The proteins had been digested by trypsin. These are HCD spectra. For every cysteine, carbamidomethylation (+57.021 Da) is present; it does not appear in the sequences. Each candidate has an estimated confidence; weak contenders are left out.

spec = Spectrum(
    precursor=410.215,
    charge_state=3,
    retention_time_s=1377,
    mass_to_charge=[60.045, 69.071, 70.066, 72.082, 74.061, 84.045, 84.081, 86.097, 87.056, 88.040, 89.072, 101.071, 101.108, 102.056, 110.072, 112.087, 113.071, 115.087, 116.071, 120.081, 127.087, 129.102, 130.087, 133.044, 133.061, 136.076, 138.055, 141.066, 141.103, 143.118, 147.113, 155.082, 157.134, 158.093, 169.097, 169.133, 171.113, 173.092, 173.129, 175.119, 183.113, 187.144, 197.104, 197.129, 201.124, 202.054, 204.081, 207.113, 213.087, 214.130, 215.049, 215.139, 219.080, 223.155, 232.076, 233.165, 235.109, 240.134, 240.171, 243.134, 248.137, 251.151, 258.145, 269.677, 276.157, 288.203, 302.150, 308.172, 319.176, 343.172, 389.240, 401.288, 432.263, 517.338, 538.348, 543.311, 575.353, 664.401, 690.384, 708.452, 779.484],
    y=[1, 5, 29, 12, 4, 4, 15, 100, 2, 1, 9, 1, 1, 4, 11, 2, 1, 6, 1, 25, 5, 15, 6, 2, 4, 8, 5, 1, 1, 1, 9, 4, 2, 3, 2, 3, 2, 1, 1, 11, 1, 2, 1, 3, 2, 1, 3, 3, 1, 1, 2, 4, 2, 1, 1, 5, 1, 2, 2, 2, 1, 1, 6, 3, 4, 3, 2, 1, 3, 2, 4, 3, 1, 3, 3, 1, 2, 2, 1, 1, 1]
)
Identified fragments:
175.12	y1+
288.20	y2+
401.29	y3+
538.35	y4+
269.68	y4++
708.45	y6+
779.48	y7+
232.08	b2+
158.09	y1-NH3+
204.08	a2+
308.17	int GLH
86.10	imm L/I
110.07	imm H
112.09	imm R-NH3
133.04	imm C(cam)
Leading candidate: ACAM(+15.99)AGLHILR, probability 99%
Modified residues: oxidation on M4; Molecular formula: C51H89N17O14S2; Monoisotopic mass: 1227.6216 Da; Intensity explained: 36%; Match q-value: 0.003; Observed mass: 1227.623 Da